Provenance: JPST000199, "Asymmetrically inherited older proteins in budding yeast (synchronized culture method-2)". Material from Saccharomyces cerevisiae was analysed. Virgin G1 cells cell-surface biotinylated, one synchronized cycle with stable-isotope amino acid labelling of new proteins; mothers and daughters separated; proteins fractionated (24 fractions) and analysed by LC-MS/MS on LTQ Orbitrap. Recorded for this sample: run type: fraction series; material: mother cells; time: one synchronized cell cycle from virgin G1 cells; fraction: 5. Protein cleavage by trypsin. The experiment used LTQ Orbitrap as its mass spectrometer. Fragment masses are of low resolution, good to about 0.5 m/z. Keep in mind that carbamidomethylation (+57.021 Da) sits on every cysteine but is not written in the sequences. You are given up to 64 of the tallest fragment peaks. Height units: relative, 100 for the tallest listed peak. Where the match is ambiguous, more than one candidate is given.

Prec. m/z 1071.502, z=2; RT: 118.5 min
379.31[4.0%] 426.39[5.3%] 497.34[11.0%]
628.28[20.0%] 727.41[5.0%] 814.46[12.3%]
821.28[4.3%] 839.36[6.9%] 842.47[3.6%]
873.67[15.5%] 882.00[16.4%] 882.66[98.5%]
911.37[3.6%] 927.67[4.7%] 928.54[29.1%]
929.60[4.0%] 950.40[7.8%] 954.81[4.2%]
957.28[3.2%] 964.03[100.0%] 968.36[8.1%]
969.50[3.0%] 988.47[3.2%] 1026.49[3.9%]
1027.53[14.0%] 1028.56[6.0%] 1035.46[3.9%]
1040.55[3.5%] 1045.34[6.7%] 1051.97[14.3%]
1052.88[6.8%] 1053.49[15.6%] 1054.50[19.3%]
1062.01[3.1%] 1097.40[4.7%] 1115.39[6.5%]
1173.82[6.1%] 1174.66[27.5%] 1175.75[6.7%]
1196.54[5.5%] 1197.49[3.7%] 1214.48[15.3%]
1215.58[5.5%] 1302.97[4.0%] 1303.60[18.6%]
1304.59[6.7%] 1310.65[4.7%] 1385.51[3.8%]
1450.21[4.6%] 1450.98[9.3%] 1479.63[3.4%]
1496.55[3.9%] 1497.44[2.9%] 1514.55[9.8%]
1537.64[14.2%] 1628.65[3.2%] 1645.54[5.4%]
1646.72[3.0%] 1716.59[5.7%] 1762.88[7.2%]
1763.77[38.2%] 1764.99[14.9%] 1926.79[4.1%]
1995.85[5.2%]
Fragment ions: 426.39 y3; 497.34 y4; 628.28 y5; 727.41 y6; 814.46 y7; 821.28 b7-H2O; 839.36 b7; 873.67 y15-H2O(2+); 882.66 y15(2+); 911.37 y8-NH3; 928.54 y8; 929.60 y8 M+1; 950.40 b8-H2O; 964.03 y16(2+); 968.36 b8; 969.50 b8 M+1; 1027.53 y9; 1028.56 y9 M+1; 1097.40 b9-H2O; 1115.39 b9; 1174.66 y10; 1175.75 y10 M+1; 1196.54 b10-H2O; 1214.48 b10; 1215.58 b10 M+1; 1303.60 y11; 1304.59 y11 M+1; 1310.65 b11-H2O; 1496.55 b13-H2O; 1497.44 b13-H2O M+1; 1514.55 b13; 1537.64 y13; 1628.65 b14-NH3; 1716.59 b15; 1763.77 y15; 1926.79 y16
Best match: SQYPESFEFVNSVMACLK(+6.02), near certain
Molecular formula: C89[13C]6H142N22O30S2 | Measured neutral mass: 2140.989 Da | Stretches of unproven order: S1-Q2, P4-E5, S6-F7, C16-K18